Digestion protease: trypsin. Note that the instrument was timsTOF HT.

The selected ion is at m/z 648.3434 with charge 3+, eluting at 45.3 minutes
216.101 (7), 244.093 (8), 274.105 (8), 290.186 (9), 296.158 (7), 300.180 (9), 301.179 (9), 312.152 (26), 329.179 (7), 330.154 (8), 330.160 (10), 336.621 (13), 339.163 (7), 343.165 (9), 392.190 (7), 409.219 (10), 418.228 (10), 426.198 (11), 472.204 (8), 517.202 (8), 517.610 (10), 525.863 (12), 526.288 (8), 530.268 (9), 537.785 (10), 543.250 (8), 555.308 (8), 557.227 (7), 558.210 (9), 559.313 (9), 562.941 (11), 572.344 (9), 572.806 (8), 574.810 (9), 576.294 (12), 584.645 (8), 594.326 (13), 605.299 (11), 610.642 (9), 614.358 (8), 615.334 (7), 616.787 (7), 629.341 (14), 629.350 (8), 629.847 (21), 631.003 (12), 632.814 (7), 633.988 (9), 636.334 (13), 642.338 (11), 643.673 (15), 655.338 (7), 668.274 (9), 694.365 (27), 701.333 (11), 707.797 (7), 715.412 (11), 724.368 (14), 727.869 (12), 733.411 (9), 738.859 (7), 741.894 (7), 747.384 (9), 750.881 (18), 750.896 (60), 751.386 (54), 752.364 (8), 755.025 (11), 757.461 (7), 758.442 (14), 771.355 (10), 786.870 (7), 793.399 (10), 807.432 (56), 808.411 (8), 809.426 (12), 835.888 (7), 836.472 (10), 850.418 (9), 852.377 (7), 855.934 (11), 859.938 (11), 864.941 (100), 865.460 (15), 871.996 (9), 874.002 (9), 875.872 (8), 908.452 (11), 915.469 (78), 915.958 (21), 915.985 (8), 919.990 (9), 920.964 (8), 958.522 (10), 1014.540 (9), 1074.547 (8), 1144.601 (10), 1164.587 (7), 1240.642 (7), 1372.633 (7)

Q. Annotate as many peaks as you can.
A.
312.152 b3-H2O
330.160 b3
472.204 internal DLNE
572.806 y10^2
610.642 y16^3
629.341 y11^2
629.847 y11^2+i
642.338 prec-H2O^3
727.869 b13^2
741.894 y13-H2O^2
750.881 y13^2
758.442 y6
807.432 y14^2
855.934 y15-H2O^2
864.941 y15^2
915.469 y16^2
958.522 y8
1144.601 y10
1240.642 y11-NH3

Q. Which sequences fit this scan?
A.
  LTDLNELADAERLNVEK: firm, 99%